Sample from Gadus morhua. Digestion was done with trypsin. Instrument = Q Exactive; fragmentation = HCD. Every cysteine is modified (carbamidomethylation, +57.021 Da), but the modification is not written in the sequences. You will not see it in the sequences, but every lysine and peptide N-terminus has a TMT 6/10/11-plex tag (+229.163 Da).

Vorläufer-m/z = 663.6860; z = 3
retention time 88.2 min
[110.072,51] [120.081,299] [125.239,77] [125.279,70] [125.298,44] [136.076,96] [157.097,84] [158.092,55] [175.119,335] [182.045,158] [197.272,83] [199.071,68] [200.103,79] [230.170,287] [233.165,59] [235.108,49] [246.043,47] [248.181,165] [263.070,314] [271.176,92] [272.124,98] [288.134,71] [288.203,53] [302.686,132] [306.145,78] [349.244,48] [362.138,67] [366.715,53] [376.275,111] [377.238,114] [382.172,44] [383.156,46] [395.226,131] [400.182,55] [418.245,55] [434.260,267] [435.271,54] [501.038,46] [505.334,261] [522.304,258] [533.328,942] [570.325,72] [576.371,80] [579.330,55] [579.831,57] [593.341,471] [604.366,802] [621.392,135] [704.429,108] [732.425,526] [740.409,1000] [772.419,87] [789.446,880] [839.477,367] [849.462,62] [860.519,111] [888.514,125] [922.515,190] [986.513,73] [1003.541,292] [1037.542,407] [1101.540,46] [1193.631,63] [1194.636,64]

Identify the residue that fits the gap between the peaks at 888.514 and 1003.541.
The gap comes to 115.027. The residue that fits is aspartate (D), residue mass 115.027.

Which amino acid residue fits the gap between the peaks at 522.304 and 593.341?
The difference is 71.037, which corresponds to alanine (A), residue mass 71.037.

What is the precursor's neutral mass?
The neutral mass is 1988.036 Da, from (m/z − 1.00728) × 3.

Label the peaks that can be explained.
imm(F) 120.081, internal-GV 157.097, y1-17 158.092, y1 175.119, internal-AQ 200.103, tag ion 230.170, internal-SF 235.108, internal-DM[Oxidation] 263.070, y2-17 271.176, internal-GVD 272.124, internal-FAS-18 288.134, y2 288.203, internal-FAS 306.145, a1 349.244, internal-VDM[Oxidation] 362.138, b1 377.238, internal-QGVD 400.182, y3-17 418.245, b2 434.260, y3 435.271, a3 505.334, y4 522.304, b3 533.328, a4 576.371, y5 593.341, b4 604.366, a5 704.429, b5 732.425, y6 740.409, b6-17 772.419, b6 789.446, y7 839.477, a7 860.519, b7 888.514, y8-64 922.515, y8 986.513, b8 1003.541, y9-64 1037.542, y9 1101.540, y11-64 1193.631, y11-64+i 1194.636

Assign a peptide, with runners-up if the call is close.
FGVAQGVDM[Oxidation]VFASFIR, 0.99

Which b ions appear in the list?
b1, b2, b3, b4, b5, b6, b7 and b8.

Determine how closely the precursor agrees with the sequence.
Theory gives m/z 663.6870; the error is then -1.6 ppm.

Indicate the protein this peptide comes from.
Pyruvate kinase (pklr, A0A8C4ZWN1), residues 273 to 288.